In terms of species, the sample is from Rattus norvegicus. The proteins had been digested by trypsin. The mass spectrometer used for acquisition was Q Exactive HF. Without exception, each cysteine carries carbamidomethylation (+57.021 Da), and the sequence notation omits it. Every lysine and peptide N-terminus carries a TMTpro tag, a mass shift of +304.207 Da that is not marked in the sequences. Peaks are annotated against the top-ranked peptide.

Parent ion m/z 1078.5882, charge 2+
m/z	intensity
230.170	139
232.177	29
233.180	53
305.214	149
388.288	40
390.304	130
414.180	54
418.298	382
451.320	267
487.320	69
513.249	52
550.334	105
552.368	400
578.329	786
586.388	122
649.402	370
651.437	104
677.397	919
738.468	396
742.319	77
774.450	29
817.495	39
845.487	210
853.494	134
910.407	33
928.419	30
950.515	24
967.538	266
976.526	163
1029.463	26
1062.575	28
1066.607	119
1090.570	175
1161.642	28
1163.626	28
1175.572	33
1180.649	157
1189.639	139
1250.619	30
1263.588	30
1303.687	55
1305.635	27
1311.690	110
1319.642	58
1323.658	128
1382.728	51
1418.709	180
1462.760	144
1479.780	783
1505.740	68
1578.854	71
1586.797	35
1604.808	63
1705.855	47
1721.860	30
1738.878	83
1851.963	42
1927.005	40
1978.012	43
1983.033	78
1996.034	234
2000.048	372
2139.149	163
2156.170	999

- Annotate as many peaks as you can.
  y1 451.320 | y2 552.368 | y3 651.437 | y4 738.468 | y5 853.494 | y6 967.538 | y7 1066.607 | y8 1180.649 | y9 1311.690 | y10 1382.728 | y11 1479.780 | y12 1578.854 | y13 1738.878 | b1 418.298 | b2 578.329 | b3 677.397 | b4 774.450 | b5 845.487 | b6 976.526 | b7 1090.570 | b8 1189.639 | b9 1303.687 | b10 1418.709 | b11 1505.740 | b12 1604.808 | b13 1705.855 | y6-NH3 950.515 | y8-NH3 1163.626 | y11-NH3 1462.760 | y13-NH3 1721.860 | b12-H2O 1586.797 | a1 390.304 | a2 550.334 | a3 649.402 | a5 817.495 | a7 1062.575 | a8 1161.642 | parent 2156.170 | internal-PAMN 414.180 | internal-PAMNV 513.249 | tag ion 305.214

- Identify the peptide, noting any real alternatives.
  LCVPAMNVNDSVTK
Reliability: 99%

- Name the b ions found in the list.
  b1, b2, b3, b4, b5, b6, b7, b8, b9, b10, b11, b12 and b13.

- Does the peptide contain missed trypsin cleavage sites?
  There are none.

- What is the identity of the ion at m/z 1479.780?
  You are looking at y11 at m/z 1479.780, which corresponds to the last 11 residues (PAMNVNDSVTK), charge 1+.